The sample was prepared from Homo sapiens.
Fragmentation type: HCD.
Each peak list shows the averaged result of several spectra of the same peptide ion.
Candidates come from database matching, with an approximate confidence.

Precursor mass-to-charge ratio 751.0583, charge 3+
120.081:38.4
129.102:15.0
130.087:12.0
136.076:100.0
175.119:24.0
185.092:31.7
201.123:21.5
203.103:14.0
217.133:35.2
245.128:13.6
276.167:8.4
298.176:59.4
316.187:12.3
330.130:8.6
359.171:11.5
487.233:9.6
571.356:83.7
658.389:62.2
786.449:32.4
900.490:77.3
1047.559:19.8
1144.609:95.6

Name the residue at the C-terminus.
That is arginine (R).

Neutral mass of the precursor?
The value is 2250.153 Da, the product of (m/z − 1.00728) and 3.

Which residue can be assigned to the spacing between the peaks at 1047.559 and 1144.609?
Peak-to-peak difference 97.050; matches proline (P), residue mass 97.053.

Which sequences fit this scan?
TTLVTVEAEYPFNQSPVVTR [0.99]

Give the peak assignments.
136.076 immonium Y; 1144.609 y10; 571.356 y5; 900.490 y8; 658.389 y6; 298.176 b3-H2O; 120.081 immonium F; 217.133 PF-CO internal; 786.449 y7; 185.092 b2-H2O; 175.119 y1; 201.123 VT internal; 1047.559 y9; 203.103 b2; 245.128 PF internal; 316.187 b3; 359.171 PFN internal; 487.233 PFNQ internal; 330.130 EAE internal; 276.167 y2

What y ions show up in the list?
y1, y2, y5, y6, y7, y8, y9 and y10.

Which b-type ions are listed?
b2 and b3.

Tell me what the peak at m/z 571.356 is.
m/z 571.356 = y5; the last 5 residues (PVVTR), charge 1+.